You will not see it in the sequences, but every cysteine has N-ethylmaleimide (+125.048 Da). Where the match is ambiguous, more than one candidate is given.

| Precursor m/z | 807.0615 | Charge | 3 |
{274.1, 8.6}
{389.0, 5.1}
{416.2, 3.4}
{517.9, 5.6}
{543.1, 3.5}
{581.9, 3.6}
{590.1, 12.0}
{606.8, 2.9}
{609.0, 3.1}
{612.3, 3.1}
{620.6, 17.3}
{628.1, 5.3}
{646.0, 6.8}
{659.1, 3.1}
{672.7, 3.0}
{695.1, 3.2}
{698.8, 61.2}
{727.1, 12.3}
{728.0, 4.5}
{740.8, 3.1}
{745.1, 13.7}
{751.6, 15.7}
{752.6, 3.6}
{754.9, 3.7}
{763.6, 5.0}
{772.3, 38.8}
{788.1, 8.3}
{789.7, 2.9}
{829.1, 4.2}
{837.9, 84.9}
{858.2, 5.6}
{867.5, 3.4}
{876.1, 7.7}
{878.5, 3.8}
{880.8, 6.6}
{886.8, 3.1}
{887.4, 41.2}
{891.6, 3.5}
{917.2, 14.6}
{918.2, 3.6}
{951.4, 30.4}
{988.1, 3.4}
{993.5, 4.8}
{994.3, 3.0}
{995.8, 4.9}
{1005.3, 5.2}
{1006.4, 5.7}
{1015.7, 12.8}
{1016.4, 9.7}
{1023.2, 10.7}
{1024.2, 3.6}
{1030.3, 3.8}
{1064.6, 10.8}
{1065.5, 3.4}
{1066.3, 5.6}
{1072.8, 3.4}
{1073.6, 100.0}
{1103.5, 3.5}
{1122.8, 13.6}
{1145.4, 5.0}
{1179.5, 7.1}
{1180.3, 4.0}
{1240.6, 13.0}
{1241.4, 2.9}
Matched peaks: y3 +QIR = 416.2, y5 +NE = 659.1, y6 +E = 788.1, y7 +E = 917.2, y8 +L = 1030.3, y10 +PL = 1240.6, y10 2+ = 620.6, y11 2+ +R = 698.8, y12 2+ +F = 772.3, y13 2+ +M = 837.9, y14 2+ +V = 887.4, y15 2+ +Q = 951.4, y16 2+ +E = 1015.7, y17 2+ +D = 1073.6, b2 +SW = 274.1, b3 +D = 389.0, b4 +E = 517.9, b5 +Q = 646.0, b6 +V = 745.1, b7 +M = 876.1, b8 +F = 1023.2, b9 +R = 1179.5, b9 2+ = 590.1, b12 2+ +PLL = 751.6, b14 2+ +EE = 880.8, b17 2+ +NEQ = 1066.3, b18 2+ +I = 1122.8, y17-H2O 2+ = 1064.6, b5-H2O = 628.1, b6-H2O = 727.1, b7-H2O = 858.2, b8-H2O = 1005.3, b6-H2O 13C = 728.0, y7 13C = 918.2, b8 13C = 1024.2, b9 13C = 1180.3, y10 13C = 1241.4
Candidate: SWDEQVMFRPLLEENEQIR (confident)
Theoretical neutral mass: 2418.1638 Da | Share of listed intensity explained: 85% | Cleavages seen: 15 of 18 | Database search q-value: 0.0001 | Observed mass: 2418.163 Da | Order not fixed by the main ion series: S1-W2, P10-L11, N15-E16

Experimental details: Proteins were proteolysed with trypsin. Instrument = Orbitrap Fusion Lumos; fragmentation = CID. Low-resolution MS/MS; allow 0.5 m/z on fragment masses.